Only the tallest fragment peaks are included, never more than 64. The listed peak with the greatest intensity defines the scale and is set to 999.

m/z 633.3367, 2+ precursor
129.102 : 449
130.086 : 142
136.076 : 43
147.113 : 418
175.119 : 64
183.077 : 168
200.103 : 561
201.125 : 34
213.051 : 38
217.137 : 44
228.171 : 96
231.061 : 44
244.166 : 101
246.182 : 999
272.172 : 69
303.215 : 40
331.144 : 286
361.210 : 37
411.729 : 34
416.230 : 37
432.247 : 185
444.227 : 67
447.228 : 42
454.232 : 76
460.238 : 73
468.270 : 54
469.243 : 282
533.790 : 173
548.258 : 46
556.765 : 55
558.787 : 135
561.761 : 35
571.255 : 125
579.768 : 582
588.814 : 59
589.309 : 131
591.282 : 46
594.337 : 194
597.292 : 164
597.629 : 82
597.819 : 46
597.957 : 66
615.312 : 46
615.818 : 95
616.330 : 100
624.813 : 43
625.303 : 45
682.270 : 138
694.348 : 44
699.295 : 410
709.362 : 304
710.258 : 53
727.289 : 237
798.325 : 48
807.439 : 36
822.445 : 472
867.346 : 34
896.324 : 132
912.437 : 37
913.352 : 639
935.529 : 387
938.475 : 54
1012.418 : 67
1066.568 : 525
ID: AQMLLDQYRK (99%)
Precursor mass error: -0.7 ppm; Bond coverage: 8 of 9; Protein's organism: Mus musculus; Stretches of unproven order: Q7-Y8
Assigned peaks: 200.10 -> b2 | 1066.57 -> y8 | 822.45 -> y6 | 129.10 -> y1-H2O | 147.11 -> y1 | 935.53 -> y7 | 709.36 -> y5 | 331.14 -> b3 | 594.34 -> y4 | 533.79 -> y8^2+ | 183.08 -> b2-NH3 | 130.09 -> y1-NH3 | 589.31 -> y9-NH3^2+ | 444.23 -> b4 | 588.81 -> y9-H2O^2+ | 468.27 -> y7^2+ | 597.82 -> y9^2+ | 136.08 -> immonium Y | 303.22 -> y2 | 416.23 -> a4 | 411.73 -> y6^2+

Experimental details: The analysed material came from Mus musculus. Sample conditions: material: placental extracellular vesicles; time: embryonic day 10.5; extract: size exclusion chromatography EVs, gel band. The peptides result from digestion with trypsin. For these measurements the instrument was Orbitrap Fusion.